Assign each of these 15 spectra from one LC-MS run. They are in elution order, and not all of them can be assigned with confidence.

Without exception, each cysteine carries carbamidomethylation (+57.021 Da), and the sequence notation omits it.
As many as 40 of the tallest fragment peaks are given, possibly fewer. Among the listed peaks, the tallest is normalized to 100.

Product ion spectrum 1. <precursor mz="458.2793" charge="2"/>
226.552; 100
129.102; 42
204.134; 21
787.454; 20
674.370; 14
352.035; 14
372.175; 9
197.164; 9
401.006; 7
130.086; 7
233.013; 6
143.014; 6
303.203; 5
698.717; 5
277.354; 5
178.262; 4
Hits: {"KLEELVGK": "90%", "KIEEVLGK": "5%"}
Mods: none | Share of listed intensity explained: 43% | From protein: Basic amino acid ABC transporter substrate-binding protein (CBS1_03555, A0ABX5QR36) | Location: 134-141
Fragment annotation (best match): 129.102 y1-H2O | 130.086 y1-NH3 | 204.134 y2 | 303.203 y3 | 372.175 int(LEE) | 674.370 y6 | 787.454 y7

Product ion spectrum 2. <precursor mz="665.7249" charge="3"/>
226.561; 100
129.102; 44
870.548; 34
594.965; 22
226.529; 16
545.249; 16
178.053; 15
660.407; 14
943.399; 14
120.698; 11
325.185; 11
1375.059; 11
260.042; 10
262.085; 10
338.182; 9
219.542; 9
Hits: {"KVPQVAVTSTNPLVTQGKK": "60%", "none of these": "40%"}
Fragment annotation: 129.102 y1-H2O | 660.407 y6 | 870.548 y8

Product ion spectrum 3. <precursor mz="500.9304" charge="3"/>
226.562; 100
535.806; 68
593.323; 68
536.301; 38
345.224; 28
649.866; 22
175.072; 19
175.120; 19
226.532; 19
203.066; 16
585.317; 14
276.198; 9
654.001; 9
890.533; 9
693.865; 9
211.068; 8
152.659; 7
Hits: {"DSIDLRDNNIGIR": "90%"}
Mods: none | Share of listed intensity explained: 52% | From protein: Uncharacterized protein (CBS1_04960, A0ABX5QRW9) | Location: 399-411
Fragment annotation: 175.072 a2 | 175.120 y1 | 203.066 b2 | 345.224 y3 | 535.806 y9²⁺ | 593.323 y10²⁺ | 649.866 y11²⁺

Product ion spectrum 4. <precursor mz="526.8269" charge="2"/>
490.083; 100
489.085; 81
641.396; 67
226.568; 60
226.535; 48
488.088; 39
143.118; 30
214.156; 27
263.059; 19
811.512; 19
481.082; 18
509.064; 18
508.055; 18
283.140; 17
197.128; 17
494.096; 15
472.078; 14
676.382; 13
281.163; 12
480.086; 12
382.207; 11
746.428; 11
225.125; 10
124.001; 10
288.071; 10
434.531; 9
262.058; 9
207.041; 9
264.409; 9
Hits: {"QLGIPANVLK": "60%", "none of these": "40%"}
Fragment annotation: 214.156 a2 | 225.125 b2-NH3 | 281.163 b3-H2O | 283.140 int(PAN) | 382.207 int(PANV) | 641.396 y6 | 676.382 b7-H2O | 811.512 y8

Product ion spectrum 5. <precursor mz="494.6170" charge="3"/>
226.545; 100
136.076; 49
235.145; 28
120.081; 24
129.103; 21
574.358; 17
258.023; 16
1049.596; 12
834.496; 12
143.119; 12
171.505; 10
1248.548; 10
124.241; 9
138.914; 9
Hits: {"VYAVNTFLELKGK": "90%"}
Mods: none | Share of listed intensity explained: 50% | From protein: YbhB/YbcL family Raf kinase inhibitor-like protein (CBS1_00325, A0ABX5QPM0) | Location: 115-127
Fragment annotation: 120.081 imm F | 129.103 y1-H2O | 136.076 imm Y | 235.145 a2 | 574.358 y5 | 834.496 y7 | 1049.596 y9

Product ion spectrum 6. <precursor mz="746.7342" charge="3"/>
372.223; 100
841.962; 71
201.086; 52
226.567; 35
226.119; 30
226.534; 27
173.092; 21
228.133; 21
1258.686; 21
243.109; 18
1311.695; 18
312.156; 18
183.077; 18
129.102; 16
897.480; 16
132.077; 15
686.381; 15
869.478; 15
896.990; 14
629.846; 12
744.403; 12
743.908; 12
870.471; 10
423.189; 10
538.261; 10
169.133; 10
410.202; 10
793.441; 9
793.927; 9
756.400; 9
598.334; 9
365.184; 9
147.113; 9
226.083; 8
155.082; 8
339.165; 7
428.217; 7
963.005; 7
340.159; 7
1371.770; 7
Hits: {"EALNQPVDLGGFKLNGNVPQK": "99%"}
Mods: none | Share of listed intensity explained: 76% | From protein: Uncharacterized protein (CBS1_04960, A0ABX5QRW9) | Location: 326-346
Fragment annotation: 129.102 y1-H2O | 147.113 y1 | 173.092 a2 | 183.077 b2-H2O | 201.086 b2 | 226.119 int(QP) | 228.133 int(LN) | 243.109 int(NQ) | 312.156 int(PVD) | 340.159 int(NQP) | 372.223 y3 | 410.202 b4-H2O | 428.217 b4 | 538.261 b5-H2O | 629.846 y12²⁺ | 686.381 y13²⁺ | 743.908 y14²⁺ | 744.403 y14²⁺ M+1 | 756.400 y7 | 793.441 y15²⁺ | 841.962 y16²⁺ | 869.478 y8 | 896.990 y17-H2O²⁺ | 897.480 y17-NH3²⁺ | 963.005 y18²⁺ | 1258.686 y12 | 1371.770 y13

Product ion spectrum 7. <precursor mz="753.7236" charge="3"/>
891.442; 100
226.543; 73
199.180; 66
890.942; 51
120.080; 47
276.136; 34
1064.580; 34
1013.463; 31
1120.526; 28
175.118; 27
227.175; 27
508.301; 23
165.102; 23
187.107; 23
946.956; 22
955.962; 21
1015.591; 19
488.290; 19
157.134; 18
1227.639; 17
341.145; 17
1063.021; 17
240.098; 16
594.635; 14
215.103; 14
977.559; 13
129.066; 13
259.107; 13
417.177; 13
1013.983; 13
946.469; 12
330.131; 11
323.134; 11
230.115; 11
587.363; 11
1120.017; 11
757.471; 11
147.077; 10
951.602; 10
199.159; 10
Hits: {"FQLNNNGNLNDPM[Oxidation]IKIELR": "60%", "none of these": "40%"}
Fragment annotation: 120.080 imm F | 175.118 y1 | 259.107 b2-NH3 | 276.136 b2 | 508.301 y8²⁺ | 951.602 y8-CH4SO | 1015.591 y8 | 1227.639 y10-NH3

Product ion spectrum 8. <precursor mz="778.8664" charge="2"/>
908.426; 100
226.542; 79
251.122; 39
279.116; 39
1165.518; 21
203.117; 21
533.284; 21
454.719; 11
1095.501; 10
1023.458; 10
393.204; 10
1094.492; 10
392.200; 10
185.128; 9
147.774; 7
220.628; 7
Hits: {"FMIAADPYDGGLMR": "90%"}
Mods: none | Share of listed intensity explained: 69% | From protein: Sugar ABC transporter substrate-binding protein (CBS1_03595, A0ABX5QR18) | Location: 182-195
Fragment annotation: 185.128 int(IA) | 251.122 a2 | 279.116 b2 | 392.200 b3 | 454.719 y8²⁺ | 533.284 y5 | 908.426 y8 | 1023.458 y9 | 1094.492 y10 | 1095.501 y10 M+1 | 1165.518 y11

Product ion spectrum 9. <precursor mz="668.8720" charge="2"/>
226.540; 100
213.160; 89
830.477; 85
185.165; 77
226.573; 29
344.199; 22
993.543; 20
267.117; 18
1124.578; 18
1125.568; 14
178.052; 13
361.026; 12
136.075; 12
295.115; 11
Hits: {"IVMYPAGLTMLK": "90%"}
Mods: none | Share of listed intensity explained: 62% | From protein: Sugar ABC transporter substrate-binding protein (CBS1_02555, A0ABX5QQX7) | Location: 245-256
Fragment annotation: 136.075 imm Y | 185.165 a2 | 213.160 b2 | 344.199 b3 | 830.477 y8 | 993.543 y9 | 1124.578 y10

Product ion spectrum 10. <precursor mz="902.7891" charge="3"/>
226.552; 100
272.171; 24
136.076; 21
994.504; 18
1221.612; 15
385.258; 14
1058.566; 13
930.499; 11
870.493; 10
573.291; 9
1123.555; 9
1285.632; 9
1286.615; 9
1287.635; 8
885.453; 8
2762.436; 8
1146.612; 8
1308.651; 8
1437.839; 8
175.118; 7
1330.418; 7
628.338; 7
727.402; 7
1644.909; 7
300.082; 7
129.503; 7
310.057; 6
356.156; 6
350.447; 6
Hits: {"VGDKVEVTGIM[Oxidation]YLYQGM[Oxidation]YEILPR": "90%"}
Mods: oxidation on M11 and oxidation on M17 | Share of listed intensity explained: 42% | From protein: Nucleotide-binding protein (CBS1_07560, A0ABX5QSW8) | Location: 166-188
Fragment annotation: 136.076 imm Y | 175.118 y1 | 272.171 y2 | 385.258 y3 | 573.291 b11²⁺ | 628.338 b6 | 727.402 b7 | 885.453 b9 | 930.499 y8-CH4SO | 994.504 y8 | 1058.566 y9-CH4SO | 1285.632 y10 | 1308.651 b12

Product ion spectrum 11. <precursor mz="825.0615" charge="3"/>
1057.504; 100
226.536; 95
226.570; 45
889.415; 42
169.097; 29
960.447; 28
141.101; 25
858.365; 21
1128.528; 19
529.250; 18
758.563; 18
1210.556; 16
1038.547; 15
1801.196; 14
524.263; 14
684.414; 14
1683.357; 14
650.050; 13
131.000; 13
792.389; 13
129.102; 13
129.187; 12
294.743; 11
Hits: {"TDDEIFHTISSVAPATTYYWR": "90%"}
Mods: none | Share of listed intensity explained: 49% | From protein: Fibronectin type III domain-containing protein (CBS1_08430, A0ABX5QT92) | Location: 587-607
Fragment annotation: 141.101 int(AP-CO) | 169.097 int(AP) | 524.263 y3 | 529.250 y8²⁺ | 858.365 b7 | 889.415 y6 | 960.447 y7 | 1057.504 y8 | 1128.528 y9

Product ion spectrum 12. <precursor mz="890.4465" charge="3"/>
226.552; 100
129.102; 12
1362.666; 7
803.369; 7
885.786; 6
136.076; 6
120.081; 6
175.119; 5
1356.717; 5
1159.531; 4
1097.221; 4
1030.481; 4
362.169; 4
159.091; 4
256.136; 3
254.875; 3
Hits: {"KVFDVAFAADLVAYEEAHEFLER": "60%", "none of these": "40%"}
Fragment annotation: 120.081 imm F | 136.076 imm Y | 175.119 y1 | 1030.481 y8 | 1159.531 y9

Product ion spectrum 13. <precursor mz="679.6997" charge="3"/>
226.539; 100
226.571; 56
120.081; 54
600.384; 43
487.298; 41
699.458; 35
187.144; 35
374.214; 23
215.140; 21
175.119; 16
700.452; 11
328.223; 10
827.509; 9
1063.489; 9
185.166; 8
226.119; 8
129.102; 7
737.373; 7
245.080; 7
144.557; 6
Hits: {"TILGFMGVEDFQVILAQR": "90%"}
Mods: none | Share of listed intensity explained: 57%
Fragment annotation: 120.081 imm F | 175.119 y1 | 187.144 a2 | 215.140 b2 | 328.223 b3 | 374.214 y3 | 487.298 y4 | 600.384 y5 | 699.458 y6 | 827.509 y7

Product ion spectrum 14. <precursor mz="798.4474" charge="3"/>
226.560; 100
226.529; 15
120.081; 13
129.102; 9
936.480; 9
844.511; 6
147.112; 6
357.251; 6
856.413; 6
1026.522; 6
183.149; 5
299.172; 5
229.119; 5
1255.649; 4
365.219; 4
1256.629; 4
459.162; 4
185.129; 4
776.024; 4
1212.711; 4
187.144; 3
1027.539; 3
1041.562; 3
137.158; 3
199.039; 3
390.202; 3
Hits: {"ANLEVDVAIAGAGPSALALAIELSK": "60%", "none of these": "40%"}
Fragment annotation: 129.102 y1-H2O | 147.112 y1 | 299.172 b3 | 844.511 y8 | 1212.711 y12

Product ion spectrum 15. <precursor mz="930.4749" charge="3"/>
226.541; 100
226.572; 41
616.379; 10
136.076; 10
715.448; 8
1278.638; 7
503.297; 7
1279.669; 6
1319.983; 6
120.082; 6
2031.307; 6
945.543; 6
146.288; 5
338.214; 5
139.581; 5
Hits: {"LLEEIMQIYTNYGFETEVIAASVR": "60%", "none of these": "40%"}
Fragment annotation: 120.082 imm F | 136.076 imm Y | 338.214 b3-H2O | 503.297 y5 | 616.379 y6 | 715.448 y7 | 945.543 y9

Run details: Taxon: Fervidobacterium changbaicum. Sample details: strain: CBS-1; genome: CP026721. The enzyme used for digestion was trypsin. The mass spectrometer was Orbitrap Exploris 480.